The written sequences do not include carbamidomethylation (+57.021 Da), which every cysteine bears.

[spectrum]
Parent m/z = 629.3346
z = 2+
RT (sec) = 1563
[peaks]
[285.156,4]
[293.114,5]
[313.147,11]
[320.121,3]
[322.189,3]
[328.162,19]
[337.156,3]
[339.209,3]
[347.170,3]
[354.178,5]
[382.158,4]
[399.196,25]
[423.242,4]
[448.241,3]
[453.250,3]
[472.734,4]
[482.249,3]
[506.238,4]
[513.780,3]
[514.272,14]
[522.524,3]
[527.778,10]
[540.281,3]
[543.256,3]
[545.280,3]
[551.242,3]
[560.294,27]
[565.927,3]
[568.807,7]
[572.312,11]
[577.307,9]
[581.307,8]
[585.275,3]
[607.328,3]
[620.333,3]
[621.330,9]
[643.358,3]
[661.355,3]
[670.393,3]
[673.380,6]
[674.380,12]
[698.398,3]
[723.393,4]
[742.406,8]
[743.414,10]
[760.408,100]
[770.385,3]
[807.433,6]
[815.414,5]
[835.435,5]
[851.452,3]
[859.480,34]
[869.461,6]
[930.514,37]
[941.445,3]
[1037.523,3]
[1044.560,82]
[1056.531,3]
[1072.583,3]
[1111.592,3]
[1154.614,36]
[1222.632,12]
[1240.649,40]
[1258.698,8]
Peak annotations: 322.189 -> y2; 423.242 -> y3; 560.294 -> y4; 673.380 -> y5; 760.408 -> y6; 859.480 -> y7; 930.514 -> y8; 1044.560 -> y9; 572.312 -> y10 2+; 328.162 -> b3; 399.196 -> b4; 835.435 -> b8; 742.406 -> y6-H2O; 513.780 -> y9-H2O 2+; 514.272 -> y9-NH3 2+; 620.333 -> parent-H2O 2+; 285.156 -> VNA internal
First choice: NVNAVSLHTFR
Est. probability: 99%
Chemical formula: C55H88N18O16
Calculated mass: 1256.6626 Da
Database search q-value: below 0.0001
Observed mass: 1256.655 Da

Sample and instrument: The sample originates from Flavobacterium johnsoniae. Protease used: trypsin. Source instrument: timsTOF Pro.